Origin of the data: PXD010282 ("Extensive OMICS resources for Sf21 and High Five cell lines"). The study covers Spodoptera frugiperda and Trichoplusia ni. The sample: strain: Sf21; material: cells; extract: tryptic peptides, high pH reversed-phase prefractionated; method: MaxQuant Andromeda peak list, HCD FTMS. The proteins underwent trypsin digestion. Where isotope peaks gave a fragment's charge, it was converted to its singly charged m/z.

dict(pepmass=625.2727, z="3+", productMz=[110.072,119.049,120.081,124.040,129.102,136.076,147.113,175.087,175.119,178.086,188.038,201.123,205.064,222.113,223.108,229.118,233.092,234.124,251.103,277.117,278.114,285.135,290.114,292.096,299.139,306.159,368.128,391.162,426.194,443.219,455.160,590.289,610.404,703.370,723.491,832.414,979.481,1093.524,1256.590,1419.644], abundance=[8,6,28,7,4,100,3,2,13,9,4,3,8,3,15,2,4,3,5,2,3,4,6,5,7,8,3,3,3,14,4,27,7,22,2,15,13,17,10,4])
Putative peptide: YSGM[Oxidation]YYNFEIFHMR (99%)
Mods: oxidation on M4
Molecular formula: C87H116N20O23S2
Theoretical neutral mass: 1872.7964 Da
Error: -0.0 ppm
Share of listed intensity explained: 86%
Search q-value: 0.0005
Residues whose order the peaks leave open: Y1-S2, G3-M4
Fragment ions: 175.119 [y(1)], 306.159 [y(2)], 443.219 [y(3)], 222.113 [y(3)++], 590.289 [y(4)], 703.370 [y(5)], 832.414 [y(6)], 979.481 [y(7)], 1093.524 [y(8)], 1256.590 [y(9)], 1419.644 [y(10)], 251.103 [b(2)], 455.160 [b(4)], 426.194 [y(3)-NH3], 233.092 [b(2)-H2O], 290.114 [b(3)-H2O], 391.162 [b(4)-CH4SO], 223.108 [a(2)], 205.064 [internal-GM[Oxidation]], 277.117 [internal-FE], 278.114 [internal-YN], 285.135 [internal-FH], 292.096 [internal-SGM[Oxidation]], 368.128 [internal-GM[Oxidation]Y], 110.072 [imm H], 120.081 [imm F], 136.076 [imm Y]